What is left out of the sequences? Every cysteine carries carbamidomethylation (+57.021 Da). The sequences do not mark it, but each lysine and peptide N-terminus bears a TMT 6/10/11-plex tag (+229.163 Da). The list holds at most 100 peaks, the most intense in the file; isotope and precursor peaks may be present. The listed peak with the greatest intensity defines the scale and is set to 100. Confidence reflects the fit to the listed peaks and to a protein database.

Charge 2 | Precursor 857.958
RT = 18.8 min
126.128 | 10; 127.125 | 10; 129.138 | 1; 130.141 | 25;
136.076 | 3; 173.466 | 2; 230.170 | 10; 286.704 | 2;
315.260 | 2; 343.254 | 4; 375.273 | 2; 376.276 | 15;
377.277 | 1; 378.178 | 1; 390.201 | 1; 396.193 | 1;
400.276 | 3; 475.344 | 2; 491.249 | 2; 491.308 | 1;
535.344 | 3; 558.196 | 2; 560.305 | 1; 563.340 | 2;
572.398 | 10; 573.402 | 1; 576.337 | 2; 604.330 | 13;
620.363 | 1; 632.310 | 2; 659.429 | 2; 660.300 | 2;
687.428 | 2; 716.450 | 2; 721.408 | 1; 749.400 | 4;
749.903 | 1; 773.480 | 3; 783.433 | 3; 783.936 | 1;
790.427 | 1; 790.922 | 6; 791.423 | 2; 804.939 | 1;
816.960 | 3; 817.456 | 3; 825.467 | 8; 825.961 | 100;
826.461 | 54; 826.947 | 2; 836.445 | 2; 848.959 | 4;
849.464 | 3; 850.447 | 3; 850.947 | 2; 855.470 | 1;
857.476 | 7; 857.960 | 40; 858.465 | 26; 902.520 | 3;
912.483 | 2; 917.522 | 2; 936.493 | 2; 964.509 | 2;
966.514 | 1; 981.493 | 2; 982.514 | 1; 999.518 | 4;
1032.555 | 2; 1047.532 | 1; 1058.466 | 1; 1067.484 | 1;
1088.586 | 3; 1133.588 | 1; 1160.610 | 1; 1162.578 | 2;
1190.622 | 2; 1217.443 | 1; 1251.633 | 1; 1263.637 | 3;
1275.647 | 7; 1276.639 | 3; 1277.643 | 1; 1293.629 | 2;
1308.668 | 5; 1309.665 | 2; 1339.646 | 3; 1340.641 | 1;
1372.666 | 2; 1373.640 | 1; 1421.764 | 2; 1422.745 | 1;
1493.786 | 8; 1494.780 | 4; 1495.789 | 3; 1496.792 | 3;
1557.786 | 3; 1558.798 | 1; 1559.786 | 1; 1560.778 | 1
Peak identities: 376.276 = y1, 491.308 = y2, 966.514 = y6, 1372.666 = y10, 343.254 = b1, 400.276 = b2, 563.340 = b3, 620.363 = b4, 749.400 = b5, 836.445 = b6, 964.509 = b7, 1339.646 = b10, 687.428 = y4-CH4SO, 902.520 = y6-CH4SO, 1088.586 = y8-CH4SO, 1308.668 = y10-CH4SO, 1047.532 = b8-CH4SO, 1275.647 = b10-CH4SO, 315.260 = a1, 535.344 = a3, 721.408 = a5, 825.961 = precursor-CH4SO++, 848.959 = precursor-H2O++, 857.960 = precursor++, 136.076 = Y immonium, 230.170 = cleaved tag, 126.128 = reporter ion, 127.125 = reporter ion, 129.138 = reporter ion, 130.141 = reporter ion, 377.277 = y1 isotope, 826.461 = precursor-CH4SO++ isotope, 849.464 = precursor-H2O++ isotope, 858.465 = precursor++ isotope, 1309.665 = y10-CH4SO isotope, 1340.641 = b10 isotope
Hits:
1) LGYGESQM[Oxidation]LDK 99%
PTMs: oxidation on M8; Elemental formula: C69[13C]8H125N15[15N]2O24S; Backbone bonds with an ion: 9 of 10; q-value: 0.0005; Protein: V-type proton ATPase subunit (CHLRE_03g176250v5, A8IDY0); Location: 281-291

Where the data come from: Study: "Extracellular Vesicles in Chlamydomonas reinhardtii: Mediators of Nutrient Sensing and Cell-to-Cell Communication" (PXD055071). The sample originates from Chlamydomonas reinhardtii. Sample details: material: extracellular vesicles from culture medium. Digestion: trypsin. The instrument in this experiment was Orbitrap Fusion; ions were fragmented by HCD.